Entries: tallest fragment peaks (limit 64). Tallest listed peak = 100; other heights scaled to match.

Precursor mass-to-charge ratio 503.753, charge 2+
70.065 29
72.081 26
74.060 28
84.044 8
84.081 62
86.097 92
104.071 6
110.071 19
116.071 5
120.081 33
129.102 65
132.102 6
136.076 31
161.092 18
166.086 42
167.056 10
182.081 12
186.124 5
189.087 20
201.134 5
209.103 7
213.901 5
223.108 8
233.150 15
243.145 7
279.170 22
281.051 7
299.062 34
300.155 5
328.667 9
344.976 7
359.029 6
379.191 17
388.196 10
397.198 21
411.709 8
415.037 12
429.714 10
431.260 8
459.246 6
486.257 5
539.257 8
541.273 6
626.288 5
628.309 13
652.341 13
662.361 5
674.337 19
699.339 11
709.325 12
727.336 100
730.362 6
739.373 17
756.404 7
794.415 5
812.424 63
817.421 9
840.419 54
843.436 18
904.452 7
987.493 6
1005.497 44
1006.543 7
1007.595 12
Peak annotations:
84.081  immonium K-NH3
120.081  immonium F
136.076  immonium Y
182.081  y1
223.108  a2
628.309  y6
739.373  y7-NH3
756.404  y7
843.436  y8
ID: YSKGFGGKY
Reliability: 90%
Other contenders: none
Modified residues: none | Bonds covered: 4 of 8 | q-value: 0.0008 | Protein's organism: Homo sapiens | Precursor neutral mass: 1005.491 Da | Order not fixed by the main ion series: G4-K8
Looks chimeric with: TSKSHGEIF [z=2] - y1 166.086, b2 189.087, y2 279.170, b5 541.273, b7 727.336, y7 817.421, b8 840.419, y8 904.452

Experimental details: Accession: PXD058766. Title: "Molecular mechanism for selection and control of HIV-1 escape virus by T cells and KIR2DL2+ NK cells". Organisms in this study: Homo sapiens and Human immunodeficiency virus 1. Experimental condition: strain: CD4.221-C*12:02; material: B lymphoblastoid cells; treatment: HIV-1 NL4-3 PolV472A infection; genotype: virus Pol V472A mutant; time: 3 days post infection; extract: HLA class I peptides (W6/32 immunoprecipitation); fraction: odd fraction pool. Measurement was carried out with no protease digestion. The instrument used was Q Exactive HF.